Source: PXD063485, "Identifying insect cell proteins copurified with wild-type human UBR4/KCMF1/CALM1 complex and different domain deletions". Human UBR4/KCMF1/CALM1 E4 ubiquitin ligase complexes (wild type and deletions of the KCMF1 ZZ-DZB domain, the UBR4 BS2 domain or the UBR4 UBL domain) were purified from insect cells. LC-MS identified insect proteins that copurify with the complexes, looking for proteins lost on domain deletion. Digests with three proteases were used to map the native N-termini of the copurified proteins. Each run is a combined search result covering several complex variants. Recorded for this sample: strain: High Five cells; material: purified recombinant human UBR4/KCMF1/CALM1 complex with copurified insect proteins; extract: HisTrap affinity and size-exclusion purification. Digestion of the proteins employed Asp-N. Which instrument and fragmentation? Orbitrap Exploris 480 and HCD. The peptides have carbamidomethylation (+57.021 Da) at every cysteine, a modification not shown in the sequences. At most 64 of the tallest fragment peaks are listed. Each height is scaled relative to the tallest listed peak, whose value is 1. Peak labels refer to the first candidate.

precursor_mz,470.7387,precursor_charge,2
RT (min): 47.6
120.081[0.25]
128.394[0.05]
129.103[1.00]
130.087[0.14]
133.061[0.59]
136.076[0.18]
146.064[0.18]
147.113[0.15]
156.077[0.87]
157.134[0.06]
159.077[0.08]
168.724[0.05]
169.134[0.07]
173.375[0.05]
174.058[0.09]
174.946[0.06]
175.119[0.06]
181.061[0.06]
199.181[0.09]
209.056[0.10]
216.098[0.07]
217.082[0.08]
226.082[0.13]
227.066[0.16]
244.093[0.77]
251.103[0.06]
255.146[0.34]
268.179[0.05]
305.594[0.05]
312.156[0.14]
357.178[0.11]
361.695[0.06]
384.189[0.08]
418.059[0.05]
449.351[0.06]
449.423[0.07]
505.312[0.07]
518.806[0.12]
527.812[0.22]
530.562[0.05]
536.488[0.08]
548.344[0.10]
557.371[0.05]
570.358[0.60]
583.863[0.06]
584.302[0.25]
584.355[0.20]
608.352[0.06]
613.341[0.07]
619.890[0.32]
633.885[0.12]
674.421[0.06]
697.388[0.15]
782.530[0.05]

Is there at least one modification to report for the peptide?
No, nothing to report.

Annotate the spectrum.
156.077	y(1)
255.146	y(2)
384.189	y(3)
584.302	y(5)
697.388	y(6)
244.093	b(2)
357.178	b(3)
226.082	b(2)-18
227.066	b(2)-17
216.098	a(2)

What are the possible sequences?
DQLISEVH
How sure: 99%

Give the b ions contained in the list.
b2 and b3.